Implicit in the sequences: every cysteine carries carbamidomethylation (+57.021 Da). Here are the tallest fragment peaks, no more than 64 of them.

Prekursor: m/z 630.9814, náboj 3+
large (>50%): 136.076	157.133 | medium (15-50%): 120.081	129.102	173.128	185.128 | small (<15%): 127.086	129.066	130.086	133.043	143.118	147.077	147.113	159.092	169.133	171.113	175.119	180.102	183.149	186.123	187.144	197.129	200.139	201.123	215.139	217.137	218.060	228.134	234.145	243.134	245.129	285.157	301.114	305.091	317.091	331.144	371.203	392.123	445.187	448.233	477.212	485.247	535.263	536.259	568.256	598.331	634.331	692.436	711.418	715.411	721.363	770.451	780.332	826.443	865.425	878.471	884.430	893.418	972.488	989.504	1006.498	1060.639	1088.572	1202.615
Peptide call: AISSCGLNVYDILNHSK 0.99
Modified residues: only the fixed ones | Formula: C81H131N23O27S | Precursor error: -4.3 ppm | Matched intensity: 66% | Bonds covered: 11 of 16 | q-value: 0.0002 | Measured neutral mass: 1889.922 Da | Stretches of unproven order: A1-I2, S3-L7
Annotation:
| m/z | ion |
|---|---|
| 129.102 | y(1)-18 |
| 130.086 | y(1)-17 |
| 133.043 | imm C(cam) |
| 136.076 | imm Y |
| 143.118 | internal-GL-28 |
| 147.113 | y(1) |
| 157.133 | a(2) |
| 171.113 | internal-GL |
| 173.128 | internal-IS-28 |
| 185.128 | b(2) |
| 200.139 | internal-LN-28 |
| 201.123 | internal-IS |
| 218.060 | internal-CG |
| 228.134 | internal-LN |
| 234.145 | y(2) |
| 285.157 | internal-GLN |
| 305.091 | internal-SCG |
| 331.144 | internal-CGL |
| 371.203 | y(3) |
| 392.123 | internal-SSCG |
| 445.187 | internal-CGLN |
| 485.247 | y(4) |
| 598.331 | y(5) |
| 711.418 | y(6) |
| 826.443 | y(7) |
| 884.430 | b(9)-18 |
| 989.504 | y(8) |
| 1088.572 | y(9) |
| 1202.615 | y(10) |
Another precursor seems to contribute: LEGMHPDLIYSVSWSR, charge 3, m/z 630.64; its peaks: y(1) 175.119, b(2) 243.134, y(3) 448.233, y(4) 535.263, b(5) 568.256, y(5) 634.331, y(6) 721.363, b(7) 780.332, b(8) 893.418, b(9) 1006.498

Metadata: Protein cleavage by trypsin. Spectra from Q Exactive HF, fragmentation method HCD.